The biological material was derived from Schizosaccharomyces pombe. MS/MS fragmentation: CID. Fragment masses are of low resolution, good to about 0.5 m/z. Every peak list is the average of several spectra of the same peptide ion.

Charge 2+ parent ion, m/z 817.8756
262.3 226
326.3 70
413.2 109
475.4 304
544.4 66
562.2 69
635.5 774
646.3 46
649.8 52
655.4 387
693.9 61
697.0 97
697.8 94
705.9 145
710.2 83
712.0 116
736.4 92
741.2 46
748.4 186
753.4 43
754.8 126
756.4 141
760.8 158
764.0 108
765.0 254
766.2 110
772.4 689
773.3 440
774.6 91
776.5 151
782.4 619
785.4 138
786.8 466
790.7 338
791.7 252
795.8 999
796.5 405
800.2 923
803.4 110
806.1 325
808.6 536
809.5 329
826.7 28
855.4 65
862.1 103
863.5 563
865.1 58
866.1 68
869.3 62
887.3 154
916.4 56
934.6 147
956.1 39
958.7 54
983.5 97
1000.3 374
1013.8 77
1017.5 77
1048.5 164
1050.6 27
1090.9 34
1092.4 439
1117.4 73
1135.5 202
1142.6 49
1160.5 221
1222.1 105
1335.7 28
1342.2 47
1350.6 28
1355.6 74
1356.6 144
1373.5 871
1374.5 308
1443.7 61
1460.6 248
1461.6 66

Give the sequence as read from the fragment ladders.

With m/z 817.8756 and charge 2+, the precursor has a neutral mass of 1633.737 Da.

y series read C-terminus first; origin at water plus a proton (19.018):
y2 262.3: +243.3 = a gap (could be D + K/Q, or E + N, or G + W, or R + S, in either order)
y4 475.4: +213.1 = a gap (could be G + R, or N + V, in either order)
y? 635.5: +160.1 = a gap (could be C + G, in either order)
y? 748.4: +112.9 = L/I
y? 863.5: +115.1 = D
y? 934.6: +71.1 = A
y? 1048.5: +113.9 = N
y? 1135.5: +87.0 = S
Step from the last y ion to MH+: 499.2 = a gap (residues unknown)

Take a proton (1.007) as the start and read the b series from the N-terminus:
b? 326.3: +325.3 = a gap (residues unknown)
b? 413.2: +86.9 = S
b? 772.4: +359.2 = a gap (residues unknown)
b? 887.3: +114.9 = D
b? 1000.3: +113.0 = L/I
b? 1160.5: +160.2 = a gap (could be C + G, in either order)
b? 1373.5: +213.0 = a gap (could be G + R, or N + V, in either order)
b? 1460.6: +87.1 = S
MH+ less water exceeds the last b ion by 156.1, corresponding to R

Across the two ladders, b 413.2 to the complement of y 1135.5: 87.1 = S

Result: <gap 325.3>SSSNADL<gap 160.2><gap 213.0>SR, incomplete where a mass is shown. Read L as L or I.

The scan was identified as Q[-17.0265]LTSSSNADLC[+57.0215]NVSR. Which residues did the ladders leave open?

325.3 = Q[-17.0265]LT (calculated 325.164)
160.2 = C[+57.0215] (calculated 160.031)
213.0 = NV (calculated 213.111)
Whole peptide: calculated 1633.737 Da, measured 1633.737.

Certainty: near certain
Fragment assignments:
262.3,y(2)
326.3,b(3)
413.2,b(4)
475.4,y(4)
635.5,y(5)
646.3,y(12)-H2O(2+)
655.4,y(12)(2+)
697.0,y(13)-H2O(2+)
705.9,y(13)(2+)
748.4,y(6)
753.4,y(14)-H2O(2+)
772.4,b(8)
773.3,b(8)+i
808.6,prec-H2O(2+)
863.5,y(7)
869.3,b(9)-H2O
887.3,b(9)
916.4,y(8)-H2O
934.6,y(8)
983.5,b(10)-NH3
1000.3,b(10)
1048.5,y(9)
1117.4,y(10)-H2O
1135.5,y(10)
1142.6,b(11)-H2O
1160.5,b(11)
1355.6,b(13)-H2O
1356.6,b(13)-NH3
1373.5,b(13)
1374.5,b(13)+i
1443.7,b(14)-NH3
1460.6,b(14)
1461.6,b(14)+i